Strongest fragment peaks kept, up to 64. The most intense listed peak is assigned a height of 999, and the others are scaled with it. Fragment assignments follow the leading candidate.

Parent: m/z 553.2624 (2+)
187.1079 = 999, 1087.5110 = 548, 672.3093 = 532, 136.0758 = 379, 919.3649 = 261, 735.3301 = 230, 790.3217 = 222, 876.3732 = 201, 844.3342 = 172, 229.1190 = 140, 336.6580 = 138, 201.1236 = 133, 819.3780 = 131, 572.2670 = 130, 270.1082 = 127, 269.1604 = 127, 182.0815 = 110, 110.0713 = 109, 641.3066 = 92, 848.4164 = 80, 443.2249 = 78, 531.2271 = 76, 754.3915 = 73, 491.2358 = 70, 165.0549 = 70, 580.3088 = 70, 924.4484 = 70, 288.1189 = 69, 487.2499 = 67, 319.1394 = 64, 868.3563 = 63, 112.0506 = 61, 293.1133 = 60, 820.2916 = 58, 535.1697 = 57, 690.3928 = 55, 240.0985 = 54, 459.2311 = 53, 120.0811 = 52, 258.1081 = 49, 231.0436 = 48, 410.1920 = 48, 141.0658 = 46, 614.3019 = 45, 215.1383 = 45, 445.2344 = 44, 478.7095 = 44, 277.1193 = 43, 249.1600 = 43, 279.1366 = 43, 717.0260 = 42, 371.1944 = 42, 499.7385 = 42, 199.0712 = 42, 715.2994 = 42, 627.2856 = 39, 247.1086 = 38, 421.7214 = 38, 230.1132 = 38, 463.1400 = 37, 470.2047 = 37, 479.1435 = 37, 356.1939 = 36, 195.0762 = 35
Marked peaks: Imm-H = 110.07; Imm-Y = 136.08; a(2) = 230.11; b(2)-H2O = 240.10; b(2) = 258.11; y(2) = 269.16; y(3) = 356.19; b(3) = 371.19; y(4) = 443.22; b(8)-H2O(2+) = 478.71; y(5) = 572.27; y(6) = 735.33; y(7) = 848.42
Peptide matches: {"QELYESSHI": "99%"}
PTMs: none; Elemental formula: C48H72N12O18; Calculated monoisotopic mass: 1104.5088 Da; Mass error: +1.3 ppm; Intensity explained: 20%; Protein match: Dual specificity protein phosphatase 6 (DUSP6, Q16828); Protein's organism: Homo sapiens

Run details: The sample under study is from Homo sapiens. Experimental condition: material: primary tumor tissue (large intestine); clinical group: mucinous adenocarcinoma; extract: HLA class I peptides (W6/32 immunoprecipitation). These are peptides measured without any protease digest. Acquired on Orbitrap Ascend.